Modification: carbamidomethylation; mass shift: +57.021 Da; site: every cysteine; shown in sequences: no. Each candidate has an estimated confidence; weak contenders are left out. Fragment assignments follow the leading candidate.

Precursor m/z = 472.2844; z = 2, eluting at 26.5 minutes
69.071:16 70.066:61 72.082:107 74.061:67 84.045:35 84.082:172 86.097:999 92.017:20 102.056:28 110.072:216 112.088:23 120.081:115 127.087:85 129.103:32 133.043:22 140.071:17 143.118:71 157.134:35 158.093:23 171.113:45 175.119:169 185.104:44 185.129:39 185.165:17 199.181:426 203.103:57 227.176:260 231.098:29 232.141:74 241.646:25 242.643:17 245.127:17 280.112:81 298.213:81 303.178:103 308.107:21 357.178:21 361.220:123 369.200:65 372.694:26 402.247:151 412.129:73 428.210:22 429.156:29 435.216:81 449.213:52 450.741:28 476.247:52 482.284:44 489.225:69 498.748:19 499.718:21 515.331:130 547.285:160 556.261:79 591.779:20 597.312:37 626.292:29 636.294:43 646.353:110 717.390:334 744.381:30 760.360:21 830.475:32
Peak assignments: {"175.119": "y1", "361.220": "y3", "476.247": "y4", "547.285": "y5", "646.353": "y6", "717.390": "y7", "830.475": "y8", "227.176": "b2", "298.213": "b3", "158.093": "y1-NH3", "245.127": "y2-NH3", "199.181": "a2", "143.118": "int AV-CO", "157.134": "int LA-CO", "171.113": "int AV", "185.129": "int LA", "357.178": "int AVAD", "72.082": "imm(V)", "86.097": "imm(L/I)", "112.088": "imm(R-NH3)"}
Proposed sequence: LLAVADVSR [99%]
Molecular formula: C41H74N12O13; Mass error: +4.7 ppm; Explained intensity: 56%; Bonds covered: 7 of 8; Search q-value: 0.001; Protein match: PKD/Chitinase domain-containing protein (NITINOP_1976, A0A0S4KX01); Location: 124-132; Species: Candidatus Nitrospira

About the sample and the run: This sample is of Candidatus Nitrospira inopinata origin. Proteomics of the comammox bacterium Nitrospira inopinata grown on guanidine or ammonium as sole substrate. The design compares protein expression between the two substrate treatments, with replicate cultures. Protease for the digest: trypsin. Fragmentation: HCD; instrument: Q Exactive HF.